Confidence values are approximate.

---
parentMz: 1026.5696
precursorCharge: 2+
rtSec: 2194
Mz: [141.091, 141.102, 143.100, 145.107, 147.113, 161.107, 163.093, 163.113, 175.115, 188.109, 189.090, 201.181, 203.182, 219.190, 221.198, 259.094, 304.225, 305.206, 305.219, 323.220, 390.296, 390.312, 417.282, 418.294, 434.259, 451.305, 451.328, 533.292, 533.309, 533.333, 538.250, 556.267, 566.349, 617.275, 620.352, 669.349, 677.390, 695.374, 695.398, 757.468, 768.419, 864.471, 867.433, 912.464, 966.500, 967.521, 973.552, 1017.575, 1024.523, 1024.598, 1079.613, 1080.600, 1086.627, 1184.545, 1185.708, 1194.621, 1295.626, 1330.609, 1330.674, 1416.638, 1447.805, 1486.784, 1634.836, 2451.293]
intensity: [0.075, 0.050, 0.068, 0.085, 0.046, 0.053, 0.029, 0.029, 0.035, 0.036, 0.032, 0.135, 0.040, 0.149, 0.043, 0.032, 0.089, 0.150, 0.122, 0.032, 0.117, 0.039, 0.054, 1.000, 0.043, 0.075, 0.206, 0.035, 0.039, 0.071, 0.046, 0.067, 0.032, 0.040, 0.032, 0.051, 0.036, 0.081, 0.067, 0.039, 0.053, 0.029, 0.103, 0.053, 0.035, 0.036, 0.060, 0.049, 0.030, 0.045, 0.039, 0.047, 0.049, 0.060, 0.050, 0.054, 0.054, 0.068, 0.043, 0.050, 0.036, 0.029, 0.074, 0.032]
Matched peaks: y2 +DK[iTRAQ8plex] 566.349 | y3 +E 695.398 | y5 +GD 867.433 | y6 +V 966.500 | y8 +DI 1194.621 | y12 1634.836 | b1 +[iTRAQ8plex]-I 418.294 | b4 +PEL 757.468 | b6 +TD 973.552 | b7 +I 1086.627 | b8 +V 1185.708 | b11 +GDE 1486.784 | y3-H2O 677.390 | a1 390.296 | parent-H2O²⁺ 1017.575
Assignment: [iTRAQ8plex]-IPELTDIVGDEDK[iTRAQ8plex]
Assignment confidence: firm, 99%
Alternative assignments: none close
Mods: an iTRAQ 8-plex tag on the N-terminus and an iTRAQ 8-plex tag on K13; Elemental formula: C76[13C]14H150N20[15N]2O31; Cleavages seen: 8 of 12; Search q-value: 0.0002; Precursor neutral mass: 2051.125 Da

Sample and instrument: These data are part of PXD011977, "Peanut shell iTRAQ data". The sample originates from Arachis hypogaea. Recorded for this sample: run type: fraction series; material: shell; extract: high-pH reversed-phase peptide fraction; itraq channels: mixed treatment conditions. The digesting enzyme was trypsin. Spectra from TripleTOF 5600.